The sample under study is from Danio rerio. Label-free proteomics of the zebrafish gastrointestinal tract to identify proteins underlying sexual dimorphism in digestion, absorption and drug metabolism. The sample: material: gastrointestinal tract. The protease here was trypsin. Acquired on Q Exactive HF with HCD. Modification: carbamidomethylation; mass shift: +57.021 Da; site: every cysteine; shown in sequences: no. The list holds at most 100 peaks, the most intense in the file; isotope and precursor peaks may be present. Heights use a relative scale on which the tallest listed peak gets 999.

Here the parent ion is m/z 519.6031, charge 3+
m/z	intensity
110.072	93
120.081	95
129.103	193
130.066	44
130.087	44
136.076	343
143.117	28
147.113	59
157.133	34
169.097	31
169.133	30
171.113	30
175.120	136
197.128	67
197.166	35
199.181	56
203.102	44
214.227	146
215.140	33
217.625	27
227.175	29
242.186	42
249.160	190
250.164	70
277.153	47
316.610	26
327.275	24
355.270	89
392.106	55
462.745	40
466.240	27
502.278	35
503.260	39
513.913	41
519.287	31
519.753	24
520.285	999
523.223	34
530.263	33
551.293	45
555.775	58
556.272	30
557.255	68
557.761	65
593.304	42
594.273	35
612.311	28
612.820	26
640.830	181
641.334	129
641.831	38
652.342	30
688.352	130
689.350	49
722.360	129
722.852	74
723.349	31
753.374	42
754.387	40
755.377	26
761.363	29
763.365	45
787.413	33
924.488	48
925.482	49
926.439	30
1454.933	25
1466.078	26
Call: IYGLGEHVHQTFR (confidence 99%)
Elemental formula: C71H105N21O19 | Monoisotopic mass: 1555.7896 Da | Error: -1.3 ppm | Share of listed intensity explained: 40% | Observed mass: 1555.787 Da | Order taken from the database: G5-E6, Q10-F12
Matched peaks: 110.072 immonium H; 120.081 immonium F; 136.076 immonium Y; 143.117 int(GL-CO); 171.113 int(GL); 175.120 y1; 249.160 a2; 250.164 a2+i; 277.153 b2; 462.745 y7^2; 466.240 int(VHQT); 551.293 y4; 555.775 y9^2; 556.272 y9^2+i; 612.311 y10^2; 640.830 y11^2; 641.334 y11^2+i; 641.831 y11^2+2i; 688.352 y5; 689.350 y5+i; 722.360 y12^2; 787.413 y6; 924.488 y7